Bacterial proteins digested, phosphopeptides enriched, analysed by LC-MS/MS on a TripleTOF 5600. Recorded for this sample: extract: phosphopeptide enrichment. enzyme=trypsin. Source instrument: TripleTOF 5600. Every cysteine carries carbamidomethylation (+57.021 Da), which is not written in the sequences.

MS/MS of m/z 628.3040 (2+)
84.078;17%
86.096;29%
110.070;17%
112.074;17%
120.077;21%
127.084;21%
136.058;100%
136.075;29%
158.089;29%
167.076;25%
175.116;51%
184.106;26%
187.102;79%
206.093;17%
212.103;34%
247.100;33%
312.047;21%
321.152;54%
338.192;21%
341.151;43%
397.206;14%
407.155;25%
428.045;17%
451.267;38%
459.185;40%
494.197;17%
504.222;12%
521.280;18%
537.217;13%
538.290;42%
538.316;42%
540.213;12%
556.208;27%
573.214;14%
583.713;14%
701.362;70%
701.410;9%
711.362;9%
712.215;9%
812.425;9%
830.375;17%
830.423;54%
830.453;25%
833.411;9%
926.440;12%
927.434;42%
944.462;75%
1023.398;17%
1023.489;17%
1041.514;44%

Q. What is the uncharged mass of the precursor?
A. 1254.593 Da. Working: subtract the proton mass 1.00728 from the m/z, then multiply by 2.

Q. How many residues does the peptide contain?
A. A total of 10 residues.

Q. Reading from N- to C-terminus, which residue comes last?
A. Arginine (R)

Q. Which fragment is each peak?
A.
175.116  y1 +R
451.267  y3 +IY
538.290  y4 +S
701.362  y5 +Y
944.462  y7 +NE
1041.514  y8 +P
158.089  y1-NH3
321.152  y2-NH3
521.280  y4-NH3
926.440  y7-H2O
927.434  y7-NH3
1023.489  y8-H2O
407.155  NEY internal
86.096  Imm-L/I
136.075  Imm-Y

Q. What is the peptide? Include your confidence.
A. DVPNEYSIYR
Confidence in the match: high
Alternative assignments: none